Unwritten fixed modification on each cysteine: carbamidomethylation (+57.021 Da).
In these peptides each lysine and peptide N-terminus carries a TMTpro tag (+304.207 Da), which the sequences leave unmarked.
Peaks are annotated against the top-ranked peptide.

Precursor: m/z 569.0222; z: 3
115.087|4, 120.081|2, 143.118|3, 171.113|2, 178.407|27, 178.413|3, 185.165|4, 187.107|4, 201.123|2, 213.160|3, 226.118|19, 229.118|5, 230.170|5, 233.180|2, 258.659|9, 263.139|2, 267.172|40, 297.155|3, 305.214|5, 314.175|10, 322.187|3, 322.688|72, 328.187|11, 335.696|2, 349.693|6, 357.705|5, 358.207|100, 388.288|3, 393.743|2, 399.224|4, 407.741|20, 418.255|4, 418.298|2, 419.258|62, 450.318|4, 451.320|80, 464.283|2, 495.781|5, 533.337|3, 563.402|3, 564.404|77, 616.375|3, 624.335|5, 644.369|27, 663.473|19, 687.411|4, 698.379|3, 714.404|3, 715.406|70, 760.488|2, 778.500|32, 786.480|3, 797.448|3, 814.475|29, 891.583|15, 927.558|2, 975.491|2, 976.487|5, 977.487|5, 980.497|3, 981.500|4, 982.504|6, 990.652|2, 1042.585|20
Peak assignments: 143.118 [int AV-CO] | 171.113 [int AV] | 185.165 [int VL-CO] | 201.123 [int LD-CO] | 213.160 [int VL] | 226.118 [int PQ] | 229.118 [int LD] | 297.155 [int PQA] | 305.214 [intact tag] | 328.187 [int VLD] | 399.224 [int AVLD] | 419.258 [b1] | 451.320 [y1] | 564.404 [y2] | 616.375 [a3] | 624.335 [int PQAVLD] | 644.369 [b3] | 663.473 [y3] | 687.411 [a4] | 698.379 [b4-NH3] | 715.406 [b4] | 760.488 [y4-H2O] | 778.500 [y4] | 786.480 [a5] | 797.448 [b5-NH3] | 814.475 [b5] | 891.583 [y5] | 927.558 [b6] | 990.652 [y6] | 1042.585 [b7]
Candidate: NPQAVLDVLK
How sure: very strong, 99%
Explained intensity: 58%
Cleavages seen: 8 of 9
Order taken from the database: P2-Q3

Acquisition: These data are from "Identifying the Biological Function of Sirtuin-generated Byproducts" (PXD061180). Organism of origin: Homo sapiens. Sample details: strain: HCT116; material: cell lysate; extract: soluble fraction after 48-58 °C heat gradient; multiplexed treatments: water control, O-acetyl-ADP-ribose, ADP-ribose, nicotinamide, NAD, AMP (1 mM each). Protease used: trypsin. The measurements used Orbitrap Fusion Lumos as the mass spectrometer and HCD for fragmentation.